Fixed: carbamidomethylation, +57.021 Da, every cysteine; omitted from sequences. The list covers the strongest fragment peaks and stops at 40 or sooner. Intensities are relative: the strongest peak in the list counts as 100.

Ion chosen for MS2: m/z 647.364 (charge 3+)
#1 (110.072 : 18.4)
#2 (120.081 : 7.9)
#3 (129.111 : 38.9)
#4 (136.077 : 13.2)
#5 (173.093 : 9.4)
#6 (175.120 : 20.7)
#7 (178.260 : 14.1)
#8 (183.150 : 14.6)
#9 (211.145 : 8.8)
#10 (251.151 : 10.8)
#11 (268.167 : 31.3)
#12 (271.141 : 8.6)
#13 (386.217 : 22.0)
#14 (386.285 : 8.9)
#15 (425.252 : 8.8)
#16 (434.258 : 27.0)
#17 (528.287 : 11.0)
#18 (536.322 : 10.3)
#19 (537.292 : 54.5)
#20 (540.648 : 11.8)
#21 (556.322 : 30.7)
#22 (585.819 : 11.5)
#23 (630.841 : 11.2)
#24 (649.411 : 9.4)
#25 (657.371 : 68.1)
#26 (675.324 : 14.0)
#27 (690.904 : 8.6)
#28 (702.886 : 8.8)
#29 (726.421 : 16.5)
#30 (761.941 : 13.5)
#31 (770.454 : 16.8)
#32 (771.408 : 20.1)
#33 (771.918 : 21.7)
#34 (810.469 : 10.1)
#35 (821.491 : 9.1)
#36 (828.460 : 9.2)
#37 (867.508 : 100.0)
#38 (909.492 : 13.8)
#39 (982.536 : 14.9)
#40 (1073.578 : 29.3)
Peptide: ATLLHLATHDPLTGLPNR
Match confidence: 0.99
Competing matches: none
Modified residues: none
Formula: C86H142N26O25
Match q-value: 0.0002
Protein: Sensory box/GGDEF family protein (RHE_CH02645, Q2K6X0)
Measured neutral mass: 1939.070 Da
Residues whose order the peaks leave open: A1-T2, L3-H5, A7-T8, G14-L15, P16-N17
Labelled peaks: 867.508 is y8+; 657.371 is y6+; 537.292 is b10++; 268.167 is b3-H2O+; 556.322 is y5+; 1073.578 is b10+; 434.258 is y8++; 386.217 is y3+; 175.120 is y1+; 110.072 is imm H; 770.454 is y7+; 982.536 is y9+; 183.150 is internal-PL-CO; 585.819 is b11++; 528.287 is b10-H2O++; 251.151 is internal-LH; 536.322 is b5+; 173.093 is b2+; 649.411 is b6+; 821.491 is b8+; 702.886 is y13++; 211.145 is internal-PL; 425.252 is y8-H2O++

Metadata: The sample analysed here came from Rhizobium etli CFN 42. Recorded for this sample: strain: CFN42; material: bacteroids from root nodules; setting: symbiosis with Phaseolus vulgaris; time: 18 days post-inoculation. Digestion: trypsin. Instrument: LTQ (fragmentation by HCD).